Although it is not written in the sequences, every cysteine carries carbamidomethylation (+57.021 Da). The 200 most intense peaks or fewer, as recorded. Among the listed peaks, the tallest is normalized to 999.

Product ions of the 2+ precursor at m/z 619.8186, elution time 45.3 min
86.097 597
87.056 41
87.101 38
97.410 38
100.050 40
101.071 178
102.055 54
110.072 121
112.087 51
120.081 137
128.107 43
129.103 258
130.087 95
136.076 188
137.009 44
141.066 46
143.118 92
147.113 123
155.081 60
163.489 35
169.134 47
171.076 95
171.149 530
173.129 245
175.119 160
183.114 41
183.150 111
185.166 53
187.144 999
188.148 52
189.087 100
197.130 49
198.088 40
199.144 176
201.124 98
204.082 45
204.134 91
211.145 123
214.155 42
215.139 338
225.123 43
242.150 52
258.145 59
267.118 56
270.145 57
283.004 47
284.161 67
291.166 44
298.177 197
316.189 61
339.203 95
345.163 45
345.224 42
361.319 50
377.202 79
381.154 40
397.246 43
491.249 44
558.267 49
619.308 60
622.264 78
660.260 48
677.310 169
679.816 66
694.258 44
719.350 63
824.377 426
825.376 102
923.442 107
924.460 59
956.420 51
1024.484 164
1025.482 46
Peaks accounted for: 147.113 (y1), 377.202 (y3), 491.249 (y4), 677.310 (y6), 824.377 (y7), 923.442 (y8), 1024.484 (y9), 215.139 (b2), 316.189 (b3), 129.103 (y1-H2O), 130.087 (y1-NH3), 258.145 (y2-H2O), 197.130 (b2-H2O), 298.177 (b3-H2O), 397.246 (b4-H2O), 187.144 (a2), 173.129 (internal TV-CO), 183.114 (internal TV-H2O), 201.124 (internal TV), 86.097 (immonium L/I), 87.056 (immonium N), 102.055 (immonium E), 120.081 (immonium F), 87.101 (immonium L/I isotope), 188.148 (a2 isotope), 825.376 (y7 isotope), 1025.482 (y9 isotope)
ID: TLTVFGENTEK
Confidence: 99%
Other candidates: none in contention
PTMs: none
Elemental formula: C54H87N13O20
Calculated monoisotopic mass: 1237.6190 Da
Precursor error: +2.9 ppm
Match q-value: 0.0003
Precursor neutral mass: 1237.623 Da

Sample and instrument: The digestion used trypsin. The instrument was Q Exactive, and the fragmentation method was HCD.